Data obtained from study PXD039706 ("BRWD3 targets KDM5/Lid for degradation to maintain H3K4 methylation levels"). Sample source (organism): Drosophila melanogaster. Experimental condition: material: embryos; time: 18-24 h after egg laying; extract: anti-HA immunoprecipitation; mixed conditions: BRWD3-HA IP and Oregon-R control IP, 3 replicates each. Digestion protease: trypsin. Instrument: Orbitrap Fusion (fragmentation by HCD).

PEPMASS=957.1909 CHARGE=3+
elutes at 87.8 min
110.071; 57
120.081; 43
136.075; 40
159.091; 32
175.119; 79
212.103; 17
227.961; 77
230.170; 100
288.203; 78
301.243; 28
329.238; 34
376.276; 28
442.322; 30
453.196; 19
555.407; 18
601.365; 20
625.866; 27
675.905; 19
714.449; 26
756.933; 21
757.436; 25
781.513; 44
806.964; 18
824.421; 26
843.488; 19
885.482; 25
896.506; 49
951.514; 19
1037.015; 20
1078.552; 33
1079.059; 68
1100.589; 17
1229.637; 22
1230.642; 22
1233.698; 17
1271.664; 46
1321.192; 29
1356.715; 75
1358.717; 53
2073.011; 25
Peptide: (+229.16)-VILSRPPEEVYQEQEEIIAELR
Confidence: 99%
Modifications: a TMT 6/10/11-plex tag on the N-terminus
Formula: C125[13C]4H210N31[15N]O41
Calculated mass: 2868.5436 Da
Precursor mass error: +2.5 ppm
Share of listed intensity explained: 57%
Bonds covered: 12 of 21
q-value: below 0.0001
Species: Drosophila melanogaster
Measured neutral mass: 2868.551 Da
Order taken from the database: S4-E9, V10-Y11, Q14-E15, I18-E20
Fragment ions: 175.12: y1, 288.20: y2, 601.37: y5, 714.45: y6, 843.49: y7, 1100.59: y9, 1229.64: y10, 329.24: b1, 442.32: b2, 555.41: b3, 625.87: b9 2+, 756.93: b11 2+, 885.48: b13 2+, 1078.55: b16 2+, 781.51: b5-NH3, 1233.70: b9-NH3, 301.24: a1, 951.51: precursor-NH3 3+, 453.20: int. PPEE, 136.08: imm. Y, 230.17: whole tag, 757.44: b11 2+ isotope, 1079.06: b16 2+ isotope, 1230.64: y10 isotope